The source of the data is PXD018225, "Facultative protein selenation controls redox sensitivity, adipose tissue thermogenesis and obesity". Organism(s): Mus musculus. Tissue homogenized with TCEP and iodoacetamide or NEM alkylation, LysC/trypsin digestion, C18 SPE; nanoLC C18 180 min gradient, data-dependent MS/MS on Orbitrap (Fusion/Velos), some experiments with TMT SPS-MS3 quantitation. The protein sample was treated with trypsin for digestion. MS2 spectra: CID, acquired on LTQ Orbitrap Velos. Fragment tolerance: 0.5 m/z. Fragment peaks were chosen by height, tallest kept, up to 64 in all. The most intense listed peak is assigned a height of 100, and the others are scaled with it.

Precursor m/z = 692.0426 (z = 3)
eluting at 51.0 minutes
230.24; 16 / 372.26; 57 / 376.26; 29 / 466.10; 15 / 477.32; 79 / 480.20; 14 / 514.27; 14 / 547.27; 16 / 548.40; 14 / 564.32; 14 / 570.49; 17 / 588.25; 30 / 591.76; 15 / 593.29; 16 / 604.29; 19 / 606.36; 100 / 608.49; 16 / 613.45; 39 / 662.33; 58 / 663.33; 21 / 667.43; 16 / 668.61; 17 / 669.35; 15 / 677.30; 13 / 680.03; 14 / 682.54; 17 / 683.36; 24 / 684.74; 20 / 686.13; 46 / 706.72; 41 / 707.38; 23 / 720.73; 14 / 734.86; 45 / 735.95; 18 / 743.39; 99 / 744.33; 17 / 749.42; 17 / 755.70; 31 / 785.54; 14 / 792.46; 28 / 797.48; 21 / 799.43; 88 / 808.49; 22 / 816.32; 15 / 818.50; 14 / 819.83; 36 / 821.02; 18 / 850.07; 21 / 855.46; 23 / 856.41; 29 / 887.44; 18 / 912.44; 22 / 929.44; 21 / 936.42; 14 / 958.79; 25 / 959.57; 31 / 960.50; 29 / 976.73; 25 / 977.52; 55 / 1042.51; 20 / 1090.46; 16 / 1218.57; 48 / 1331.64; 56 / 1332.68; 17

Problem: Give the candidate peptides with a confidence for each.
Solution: [+229.1629]-AFVDSC[+125.0477]LQLHETK[+229.1629]
P(correct): 99%

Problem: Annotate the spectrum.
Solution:
* 606.36 = y3
* 743.39 = y4
* 799.43 = b11 2+
* 477.32 = y2
* 662.33 = b4
* 372.26 = y4 2+
* 1331.64 = b9
* 977.52 = b6
* 1218.57 = b8
* 686.13 = precursor-H2O 3+
* 734.86 = b10 2+
* 706.72 = y9 2+
* 856.41 = y5
* 376.26 = y1
* 850.07 = b12 2+
* 887.44 = y12 2+
* 749.42 = b5
* 1332.68 = b9 13C
* 744.33 = y4 13C
* 1090.46 = b7
* 547.27 = b3
* 480.20 = b6-H2O 2+

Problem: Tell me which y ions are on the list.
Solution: y1, y2, y3, y4, y5, y9 and y12.

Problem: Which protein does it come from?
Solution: Long-chain specific acyl-CoA dehydrogenase, mitochondrial (Acadl, P51174), residues 346 to 358.

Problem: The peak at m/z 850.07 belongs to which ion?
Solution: mz=850.07; ion=b12 2+; description=the first 12 residues (AFVDSCLQLHET), charge 2+

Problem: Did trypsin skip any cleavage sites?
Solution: Missed sites: 0.